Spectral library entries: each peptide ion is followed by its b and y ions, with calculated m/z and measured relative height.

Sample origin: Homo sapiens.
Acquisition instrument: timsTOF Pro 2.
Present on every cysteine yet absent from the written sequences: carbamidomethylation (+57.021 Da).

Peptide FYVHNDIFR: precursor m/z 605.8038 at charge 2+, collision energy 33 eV
```text
311.139; I=46 b2+
410.207; I=218 b3+
435.271; I=190 y3+
547.266; I=370 b4+
550.298; I=463 y4+
661.309; I=181 b5+
664.341; I=116 y5+
801.400; I=1000 y6+
889.420; I=412 b7+
900.469; I=333 y7+
1063.532; I=157 y8+
```

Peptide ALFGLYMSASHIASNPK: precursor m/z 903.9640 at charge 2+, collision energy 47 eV
```text
389.218; I=211 b4+
445.241; I=289 y4+
502.302; I=886 b5+
516.278; I=536 y5+
629.362; I=422 y6+
665.366; I=675 b6+
766.421; I=349 y7+
796.406; I=482 b7+
853.453; I=1000 y8+
883.438; I=759 b8+
924.490; I=319 y9+
1011.522; I=512 y10+
1041.507; I=193 b10+
1142.562; I=494 y11+
1178.566; I=500 b11+
1305.626; I=307 y12+
```

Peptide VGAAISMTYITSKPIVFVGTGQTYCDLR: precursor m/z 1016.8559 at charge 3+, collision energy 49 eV
```text
288.203; I=646 y2+
299.171; I=599 b4+
412.255; I=693 b5+
499.287; I=559 b6+
557.253; I=693 y9++
630.328; I=354 b7+
635.298; I=543 y11++
726.324; I=677 y5+
767.421; I=638 b15++
894.439; I=622 b9+
955.430; I=165 y7+
1007.523; I=708 b10+
1012.452; I=465 y8+
1019.058; I=819 b20++
1021.522; I=764 y18++
1078.064; I=890 y19++
1113.499; I=646 y9+
1159.596; I=606 y20++
1170.521; I=465 y10+
1210.120; I=583 y21++
1269.589; I=433 y11+
1275.640; I=788 y22++
1319.156; I=449 y23++
1323.669; I=732 b25++
1323.698; I=583 b13+
1381.182; I=1000 b26++
1416.658; I=71 y12+
1515.726; I=465 y13+
1632.903; I=181 b16+
```

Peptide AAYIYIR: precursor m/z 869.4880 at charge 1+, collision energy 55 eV
```text
306.145; I=469 b3+
419.229; I=1000 b4+
451.266; I=522 y3+
564.350; I=644 y4+
582.292; I=374 b5+
727.414; I=452 y5+
```

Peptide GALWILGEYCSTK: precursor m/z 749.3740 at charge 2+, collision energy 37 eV
```text
428.229; I=277 b4+
495.223; I=177 y4+
541.313; I=668 b5+
654.397; I=235 b6+
658.286; I=198 y5+
711.419; I=374 b7+
787.329; I=105 y6+
844.351; I=483 y7+
957.435; I=1000 y8+
1070.519; I=248 y9+
1256.598; I=240 y10+
```

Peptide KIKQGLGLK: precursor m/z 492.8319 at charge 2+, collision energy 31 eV
```text
242.186; I=271 b2+
260.197; I=222 y2+
317.218; I=549 y3+
370.281; I=257 b3+
430.302; I=458 y4+
487.324; I=662 y5+
498.340; I=320 b4+
555.361; I=327 b5+
615.382; I=1000 y6+
668.445; I=613 b6+
725.467; I=838 b7+
743.477; I=275 y7+
838.551; I=753 b8+
856.561; I=672 y8+
```

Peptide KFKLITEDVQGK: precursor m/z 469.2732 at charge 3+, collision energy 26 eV
```text
259.178; I=527 b4++
332.193; I=335 y3+
404.266; I=461 b3+
431.261; I=425 y4+
517.350; I=892 b4+
546.288; I=156 y5+
630.434; I=198 b5+
675.331; I=629 y6+
731.481; I=383 b6+
776.378; I=1000 y7+
889.463; I=623 y8+
975.551; I=527 b8+
```

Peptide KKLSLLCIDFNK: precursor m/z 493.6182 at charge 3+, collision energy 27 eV
```text
370.281; I=509 b3+
408.224; I=335 y3+
457.313; I=1000 b4+
523.251; I=497 y4+
570.397; I=419 b5+
636.335; I=467 y5+
683.481; I=719 b6+
796.366; I=389 y6+
909.450; I=533 y7+
```

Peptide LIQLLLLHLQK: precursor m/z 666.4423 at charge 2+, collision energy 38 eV
```text
355.234; I=913 b3+
388.255; I=480 y3+
468.318; I=419 b4+
525.314; I=419 y4+
581.402; I=563 b5+
638.398; I=511 y5+
694.486; I=144 b6+
751.482; I=542 y6+
807.570; I=354 b7+
864.567; I=1000 y7+
944.629; I=39 b8+
977.651; I=677 y8+
1105.709; I=506 y9+
1185.772; I=109 b10+
1218.793; I=210 y10+
```

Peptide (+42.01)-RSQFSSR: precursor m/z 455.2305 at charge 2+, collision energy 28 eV
```text
286.151; I=389 b2+
349.183; I=485 y3+
414.210; I=339 b3+
496.251; I=276 y4+
561.278; I=166 b4+
624.310; I=917 y5+
648.310; I=306 b5+
711.342; I=199 y6+
735.342; I=1000 b6+
```

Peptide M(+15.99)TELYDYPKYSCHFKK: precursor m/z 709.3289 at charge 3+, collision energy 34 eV
```text
249.090; I=505 b2+
378.133; I=234 b3+
491.217; I=664 b4+
597.808; I=944 y9++
679.340; I=1000 y10++
736.853; I=897 y11++
769.307; I=523 b6+
806.398; I=691 y6+
818.385; I=421 y12++
874.927; I=962 y13++
932.371; I=215 b7+
939.448; I=748 y14++
989.972; I=439 y15++
990.437; I=84 b15++
1097.556; I=944 y8+
1194.609; I=458 y9+
1357.672; I=355 y10+
```